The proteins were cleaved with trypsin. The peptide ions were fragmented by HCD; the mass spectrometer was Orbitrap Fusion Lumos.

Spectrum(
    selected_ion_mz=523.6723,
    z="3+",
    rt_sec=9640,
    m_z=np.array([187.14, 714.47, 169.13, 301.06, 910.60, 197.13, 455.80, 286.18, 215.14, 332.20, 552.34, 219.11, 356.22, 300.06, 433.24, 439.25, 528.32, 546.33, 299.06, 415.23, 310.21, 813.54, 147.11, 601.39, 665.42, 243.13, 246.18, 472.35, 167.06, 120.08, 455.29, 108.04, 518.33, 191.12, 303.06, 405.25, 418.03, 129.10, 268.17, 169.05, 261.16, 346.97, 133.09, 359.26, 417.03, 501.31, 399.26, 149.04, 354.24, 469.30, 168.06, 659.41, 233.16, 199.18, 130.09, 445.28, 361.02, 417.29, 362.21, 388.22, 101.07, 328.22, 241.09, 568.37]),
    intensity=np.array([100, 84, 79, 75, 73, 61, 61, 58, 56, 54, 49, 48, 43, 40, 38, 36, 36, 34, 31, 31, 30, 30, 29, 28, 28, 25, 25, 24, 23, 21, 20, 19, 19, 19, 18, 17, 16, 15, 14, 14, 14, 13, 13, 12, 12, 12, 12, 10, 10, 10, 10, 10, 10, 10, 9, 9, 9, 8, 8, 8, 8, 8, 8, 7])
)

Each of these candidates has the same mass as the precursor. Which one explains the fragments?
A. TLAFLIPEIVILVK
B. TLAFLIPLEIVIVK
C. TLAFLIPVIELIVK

C, that is, TLAFLIPVIELIVK.

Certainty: near certain
Assigned peaks:
immonium F	120.08
y1-H2O	129.10
y1-NH3	130.09
y1	147.11
a2	187.14
internal-AF-CO	191.12
b2-H2O	197.13
b2	215.14
internal-AF	219.11
internal-FL-CO	233.16
internal-IE	243.13
y2	246.18
internal-FL	261.16
b3-H2O	268.17
b3	286.18
internal-IPV	310.21
internal-LAF	332.20
internal-IEL	356.22
y3	359.26
a4	405.25
b4-H2O	415.23
b4	433.24
internal-PVIE	439.25
internal-LAFL	445.28
internal-VIEL	455.29
y8++	455.80
internal-IELI	469.30
y4	472.35
a5	518.33
b5-H2O	528.32
b5	546.33
internal-PVIEL	552.34
y5	601.39
b6	659.41
internal-PVIELI	665.42
y6	714.47
y7	813.54
y8	910.60